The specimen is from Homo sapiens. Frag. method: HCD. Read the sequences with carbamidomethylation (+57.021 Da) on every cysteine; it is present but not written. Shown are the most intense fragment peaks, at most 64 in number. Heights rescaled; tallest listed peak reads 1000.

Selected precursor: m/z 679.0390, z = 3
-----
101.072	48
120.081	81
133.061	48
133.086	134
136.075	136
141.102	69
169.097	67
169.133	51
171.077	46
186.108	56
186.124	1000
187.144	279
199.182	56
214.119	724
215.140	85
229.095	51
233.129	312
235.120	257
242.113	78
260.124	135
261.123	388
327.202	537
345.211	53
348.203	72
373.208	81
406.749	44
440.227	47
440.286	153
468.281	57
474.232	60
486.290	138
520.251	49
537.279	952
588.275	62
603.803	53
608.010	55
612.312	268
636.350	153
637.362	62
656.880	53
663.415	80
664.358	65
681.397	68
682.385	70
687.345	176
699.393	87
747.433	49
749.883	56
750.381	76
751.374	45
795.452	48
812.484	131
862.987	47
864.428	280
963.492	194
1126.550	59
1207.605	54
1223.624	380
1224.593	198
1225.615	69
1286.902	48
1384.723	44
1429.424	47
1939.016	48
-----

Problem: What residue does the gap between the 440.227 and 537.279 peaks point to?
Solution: They sit 97.052 apart, and that matches proline (P) (residue mass 97.053).

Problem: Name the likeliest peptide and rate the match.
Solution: NVLITSALPYVNNVPHLGN
Estimated confidence: 99%

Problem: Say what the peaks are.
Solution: y(1) = 133.06, Y immonium = 136.08, a(2) = 186.12, int. IT-CO = 187.14, b(2) = 214.12, int. IT = 215.14, int. NN = 229.10, int. PY-CO = 233.13, int. PH = 235.12, int. TSA-H2O = 242.11, int. TSA = 260.12, int. PY = 261.12, b(3) = 327.20, int. PHL = 348.20, int. ITSA = 373.21, y(4) = 440.23, b(4) = 440.29, int. PYVN = 474.23, y(5)-NH3 = 520.25, y(5) = 537.28, int. PYVNN = 588.28, y(11)-NH3 2+ = 603.80, y(11) 2+ = 612.31, y(6) = 636.35, b(7)-H2O = 681.40, b(7)-NH3 = 682.39, int. PYVNNV = 687.35, b(7) = 699.39, y(7) = 750.38, b(8)-NH3 = 795.45, b(8) = 812.48, y(8) = 864.43, y(9) = 963.49, y(10) = 1126.55, y(11) = 1223.62

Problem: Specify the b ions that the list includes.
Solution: b2, b3, b4, b7 and b8.

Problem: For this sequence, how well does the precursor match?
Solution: Calculation gives m/z 679.0372, hence an error of +2.6 ppm.

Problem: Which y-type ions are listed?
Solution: y1, y4, y5, y6, y7, y8, y9, y10 and y11.